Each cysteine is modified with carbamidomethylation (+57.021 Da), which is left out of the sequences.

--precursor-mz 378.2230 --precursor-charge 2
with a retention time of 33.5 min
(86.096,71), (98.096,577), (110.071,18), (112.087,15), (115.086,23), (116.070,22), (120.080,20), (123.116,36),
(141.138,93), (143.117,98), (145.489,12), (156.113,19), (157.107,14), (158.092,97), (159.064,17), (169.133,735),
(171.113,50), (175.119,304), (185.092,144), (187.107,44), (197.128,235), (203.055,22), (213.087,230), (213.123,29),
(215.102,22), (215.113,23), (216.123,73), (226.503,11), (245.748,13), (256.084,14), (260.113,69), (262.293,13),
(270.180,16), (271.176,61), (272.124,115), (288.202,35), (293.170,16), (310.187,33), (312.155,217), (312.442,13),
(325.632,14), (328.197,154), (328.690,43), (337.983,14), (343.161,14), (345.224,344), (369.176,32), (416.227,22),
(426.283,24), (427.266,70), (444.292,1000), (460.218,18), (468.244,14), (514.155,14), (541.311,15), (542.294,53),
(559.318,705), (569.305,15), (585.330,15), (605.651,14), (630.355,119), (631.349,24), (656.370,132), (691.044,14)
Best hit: unassigned
Precursor neutral mass: 754.431 Da

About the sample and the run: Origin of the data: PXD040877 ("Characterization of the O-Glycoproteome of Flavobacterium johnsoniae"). Sample source (organism): Flavobacterium johnsoniae UW101. Sample details: strain: UW101; extract: SDS-PAGE gel bands, trypsin digest. The protease here was trypsin. Measurements were performed with Orbitrap Fusion Lumos as the instrument.